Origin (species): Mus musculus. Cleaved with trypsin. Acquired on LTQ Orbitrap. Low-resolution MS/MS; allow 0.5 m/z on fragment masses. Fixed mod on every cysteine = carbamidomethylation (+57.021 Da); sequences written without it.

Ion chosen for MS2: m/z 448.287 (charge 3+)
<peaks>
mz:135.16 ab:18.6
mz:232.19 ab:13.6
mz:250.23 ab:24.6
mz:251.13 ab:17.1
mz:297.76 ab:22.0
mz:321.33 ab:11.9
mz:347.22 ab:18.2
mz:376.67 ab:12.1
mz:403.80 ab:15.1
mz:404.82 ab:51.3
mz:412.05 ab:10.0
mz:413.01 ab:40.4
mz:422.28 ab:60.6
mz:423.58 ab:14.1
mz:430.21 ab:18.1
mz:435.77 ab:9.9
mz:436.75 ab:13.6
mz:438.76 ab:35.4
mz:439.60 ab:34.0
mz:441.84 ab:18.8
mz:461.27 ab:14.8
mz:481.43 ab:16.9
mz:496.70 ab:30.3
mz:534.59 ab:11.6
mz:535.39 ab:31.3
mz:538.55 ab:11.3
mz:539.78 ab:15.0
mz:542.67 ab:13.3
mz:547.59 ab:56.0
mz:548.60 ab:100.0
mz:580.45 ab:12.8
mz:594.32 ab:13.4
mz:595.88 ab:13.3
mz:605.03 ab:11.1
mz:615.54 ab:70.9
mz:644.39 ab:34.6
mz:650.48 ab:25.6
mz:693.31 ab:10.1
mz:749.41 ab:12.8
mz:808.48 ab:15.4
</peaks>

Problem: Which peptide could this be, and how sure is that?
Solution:
* LK[Label:13C(6)]K[Label:13C(6)]PDVDITAPK[Label:13C(6)]	0.99

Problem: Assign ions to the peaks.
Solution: 135.16 (y1-H2O) | 232.19 (y2-H2O or b6³⁺) | 250.23 (y2) | 297.76 (b5²⁺) | 321.33 (y3) | 347.22 (b6²⁺) | 404.82 (b7²⁺) | 422.28 (y4) | 461.27 (b8²⁺) | 481.43 (y9²⁺) | 535.39 (y5) | 538.55 (b10-H2O²⁺) | 547.59 (b10²⁺) | 548.60 (y10²⁺) | 594.32 (b5) | 595.88 (b11²⁺) | 615.54 (y11²⁺) | 650.48 (y6) | 749.41 (y7) | 808.48 (b7)